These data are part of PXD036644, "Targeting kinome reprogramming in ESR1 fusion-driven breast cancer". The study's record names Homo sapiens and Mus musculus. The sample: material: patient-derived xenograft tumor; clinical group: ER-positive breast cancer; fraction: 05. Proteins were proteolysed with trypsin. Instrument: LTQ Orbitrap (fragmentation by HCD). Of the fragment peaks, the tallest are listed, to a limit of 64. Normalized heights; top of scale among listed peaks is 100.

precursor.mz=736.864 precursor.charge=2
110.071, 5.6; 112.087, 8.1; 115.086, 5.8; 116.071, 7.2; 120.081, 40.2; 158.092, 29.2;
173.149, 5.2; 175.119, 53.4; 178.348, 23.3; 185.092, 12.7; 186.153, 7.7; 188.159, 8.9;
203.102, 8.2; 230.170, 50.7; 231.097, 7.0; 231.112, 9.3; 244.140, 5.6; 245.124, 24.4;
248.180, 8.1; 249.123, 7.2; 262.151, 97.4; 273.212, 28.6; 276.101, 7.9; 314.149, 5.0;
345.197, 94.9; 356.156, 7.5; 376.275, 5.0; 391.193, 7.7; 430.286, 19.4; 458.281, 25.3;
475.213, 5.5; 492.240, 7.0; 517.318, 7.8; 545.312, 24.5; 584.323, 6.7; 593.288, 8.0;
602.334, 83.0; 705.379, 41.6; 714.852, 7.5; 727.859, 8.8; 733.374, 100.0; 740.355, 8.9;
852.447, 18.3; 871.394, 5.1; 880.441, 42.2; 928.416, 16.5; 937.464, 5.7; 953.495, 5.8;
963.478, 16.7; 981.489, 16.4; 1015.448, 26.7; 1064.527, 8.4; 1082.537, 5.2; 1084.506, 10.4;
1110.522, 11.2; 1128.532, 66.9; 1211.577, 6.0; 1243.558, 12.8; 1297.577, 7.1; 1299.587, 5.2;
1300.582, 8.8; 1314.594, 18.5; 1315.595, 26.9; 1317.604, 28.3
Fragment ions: y1 +R = 175.12 | y2 +S = 262.15 | y3 +E = 391.19 | y4 +T = 492.24 | y5 +T = 593.29 | y6 +F = 740.36 | y7 +M = 871.39 | y8 +G = 928.42 | y9 +S = 1015.45 | y10 +L = 1128.53 | b1 +[+229.1629]-D = 345.20 | b2 +L = 458.28 | b3 +S = 545.31 | b4 +G = 602.33 | b5 +M = 733.37 | b6 +F = 880.44 | b7 +T = 981.49 | b8 +T = 1082.54 | b9 +E = 1211.58 | y1-NH3 = 158.09 | y2-H2O = 244.14 | y2-NH3 = 245.12 | y4-NH3 = 475.21 | y10-H2O = 1110.52 | b4-H2O = 584.32 | b7-H2O = 963.48 | b8-H2O = 1064.53 | a2 = 430.29 | a3 = 517.32 | a5 = 705.38 | a6 = 852.45 | a7 = 953.50 | prec-H2O^2 = 727.86 | int TT-H2O = 185.09 | int TT = 203.10 | int TE = 231.10 | int FT-H2O = 231.11 | int FT = 249.12 | int SGM = 276.10 | R-NH3 immonium = 112.09 | F immonium = 120.08 | whole tag = 230.17
Matches: {"[+229.1629]-DLSGMFTTESR": "firm, 99%"}
Chemical formula: C59[13C]4H102N15[15N]O22S
Monoisotopic mass: 1471.7180 Da
Explained intensity: 81%
Cleavages seen: 10 of 10
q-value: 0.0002
Protein: Cleavage and polyadenylation specificity factor subunit 1 (CPSF1, Q10570)
Location: 703-713
Protein's organism: Homo sapiens